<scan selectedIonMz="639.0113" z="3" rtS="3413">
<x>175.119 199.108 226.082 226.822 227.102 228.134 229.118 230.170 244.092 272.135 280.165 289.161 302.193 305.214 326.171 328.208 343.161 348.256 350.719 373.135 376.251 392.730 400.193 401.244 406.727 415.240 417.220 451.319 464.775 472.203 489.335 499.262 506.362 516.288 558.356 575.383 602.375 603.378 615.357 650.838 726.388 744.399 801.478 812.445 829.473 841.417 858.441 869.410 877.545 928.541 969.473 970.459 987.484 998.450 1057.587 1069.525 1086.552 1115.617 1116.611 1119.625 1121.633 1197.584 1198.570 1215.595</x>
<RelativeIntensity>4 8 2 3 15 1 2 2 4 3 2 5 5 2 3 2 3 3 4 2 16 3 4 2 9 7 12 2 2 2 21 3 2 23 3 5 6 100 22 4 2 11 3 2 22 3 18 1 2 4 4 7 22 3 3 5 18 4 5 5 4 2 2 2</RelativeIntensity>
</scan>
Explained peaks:
175.119	y1
289.161	y2
417.220	y3
516.288	y4
615.357	y5
744.399	y6
858.441	y7
987.484	y8
1086.552	y9
1215.595	y10
376.251	b1
489.335	b2
603.378	b3
829.473	b5
928.541	b6
1057.587	b7
272.135	y2-17
400.193	y3-17
499.262	y4-17
726.388	y6-18
841.417	y7-17
969.473	y8-18
970.459	y8-17
1069.525	y9-17
1197.584	y10-18
1198.570	y10-17
812.445	b5-17
348.256	a1
575.383	a3
801.478	a5
199.108	int(PE-28)
226.082	int(EN-18)
227.102	int(PE)
228.134	int(LN)
229.118	int(EV)
244.092	int(EN)
326.171	int(PEV)
343.161	int(VEN)
373.135	int(ENE)
472.203	int(EVEN)
305.214	tag ion
Proposed sequence: [+304.2071]-ALNPEVENEVVQNR (prob. 99%)
Calculated mass: 1914.0131 Da | Matched intensity: 83% | Backbone bonds with an ion: 13 of 13 | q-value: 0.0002 | Taxon: Bdellovibrio bacteriovorus | Neutral mass: 1914.012 Da | Order not shown by the fragments: none

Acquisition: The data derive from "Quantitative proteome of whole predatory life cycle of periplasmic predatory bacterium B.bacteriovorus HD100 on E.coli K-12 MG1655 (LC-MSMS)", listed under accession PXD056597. The sample under study is from Bdellovibrio bacteriovorus HD100. Experimental condition: strain: HD100 and K-12 MG1655; material: cell pellet; genotype: wild type; medium: Ca/HEPES buffer. The digestion used trypsin. What were the spectra measured on? Orbitrap Fusion Lumos.